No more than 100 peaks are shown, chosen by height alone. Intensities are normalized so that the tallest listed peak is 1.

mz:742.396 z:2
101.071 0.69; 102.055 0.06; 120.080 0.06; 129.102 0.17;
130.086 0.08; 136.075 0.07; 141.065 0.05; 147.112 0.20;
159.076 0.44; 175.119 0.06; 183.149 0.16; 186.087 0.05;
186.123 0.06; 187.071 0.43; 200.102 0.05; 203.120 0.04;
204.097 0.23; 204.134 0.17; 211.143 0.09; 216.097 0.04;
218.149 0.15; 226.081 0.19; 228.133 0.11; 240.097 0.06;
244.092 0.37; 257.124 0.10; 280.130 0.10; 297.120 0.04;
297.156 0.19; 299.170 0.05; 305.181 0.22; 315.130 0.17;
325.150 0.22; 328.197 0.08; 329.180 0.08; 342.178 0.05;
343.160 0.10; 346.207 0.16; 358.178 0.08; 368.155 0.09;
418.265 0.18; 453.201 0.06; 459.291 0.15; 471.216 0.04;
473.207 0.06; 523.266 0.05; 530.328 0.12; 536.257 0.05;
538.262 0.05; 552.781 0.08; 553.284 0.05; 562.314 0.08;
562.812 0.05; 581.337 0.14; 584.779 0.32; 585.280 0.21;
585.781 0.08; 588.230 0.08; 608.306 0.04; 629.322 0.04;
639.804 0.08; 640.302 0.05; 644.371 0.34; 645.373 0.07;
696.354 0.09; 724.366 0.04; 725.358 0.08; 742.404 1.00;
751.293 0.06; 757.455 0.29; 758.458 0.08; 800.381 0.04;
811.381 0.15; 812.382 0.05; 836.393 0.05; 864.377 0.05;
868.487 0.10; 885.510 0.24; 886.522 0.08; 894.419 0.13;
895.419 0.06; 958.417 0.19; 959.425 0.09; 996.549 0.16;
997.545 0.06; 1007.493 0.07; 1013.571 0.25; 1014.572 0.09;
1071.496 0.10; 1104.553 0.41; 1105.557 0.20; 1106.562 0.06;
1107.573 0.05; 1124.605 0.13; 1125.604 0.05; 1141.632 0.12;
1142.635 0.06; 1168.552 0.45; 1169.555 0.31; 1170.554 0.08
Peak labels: y(1)+ at 147.112 | y(2)+ at 218.149 | y(3)+ at 346.207 | y(4)+ at 459.291 | y(5)+ at 530.328 | y(6)+ at 644.371 | y(7)+ at 757.455 | y(8)+ at 885.510 | y(9)+ at 1013.571 | y(10)+ at 1141.632 | b(2)+ at 244.092 | b(3)+ at 343.160 | b(4)+ at 471.216 | y(1)-H2O+ at 129.102 | y(1)-NH3+ at 130.086 | y(3)-H2O+ at 328.197 | y(3)-NH3+ at 329.180 | y(8)-NH3+ at 868.487 | y(9)-NH3+ at 996.549 | y(10)-NH3+ at 1124.605 | b(2)-H2O+ at 226.081 | b(3)-H2O+ at 325.150 | b(9)-H2O+ at 1007.493 | a(1)+ at 102.055 | a(2)+ at 216.097 | int(INA) at 299.170 | int(NVQ) at 342.178 | imm Q at 101.071 | y(6)+ iso1 at 645.373 | y(7)+ iso1 at 758.458 | y(8)+ iso1 at 886.522 | y(9)-NH3+ iso1 at 997.545 | y(9)+ iso1 at 1014.572 | y(10)-NH3+ iso1 at 1125.604 | y(10)+ iso1 at 1142.635
Sequences that fit: {"ENVQQQINALQAK": "99%"}
Mods: none | Chemical formula: C62H106N20O22 | Calculated monoisotopic mass: 1482.7791 Da | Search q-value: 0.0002 | Protein: Hemin ABC transporter, periplasmic hemin-binding protein HutB (VC_A0913, Q9KL36) | Protein positions: 138-150 | Protein's organism: Vibrio cholerae | Precursor neutral mass: 1482.777 Da

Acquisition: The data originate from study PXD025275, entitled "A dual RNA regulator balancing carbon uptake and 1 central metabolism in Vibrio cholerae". Taxon: Vibrio cholerae O1 biovar El Tor str. N16961. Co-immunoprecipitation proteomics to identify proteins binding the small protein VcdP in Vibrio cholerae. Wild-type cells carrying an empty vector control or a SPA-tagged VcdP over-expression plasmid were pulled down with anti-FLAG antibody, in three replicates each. Sample conditions: material: cell lysate immunoprecipitate; genotype: wild type with SPA-tagged vcdP over-expression plasmid; treatment: anti-FLAG pull-down; medium: LB; time: mid-log phase. The digestion used trypsin. Spectra from Q Exactive Plus, fragmentation method HCD.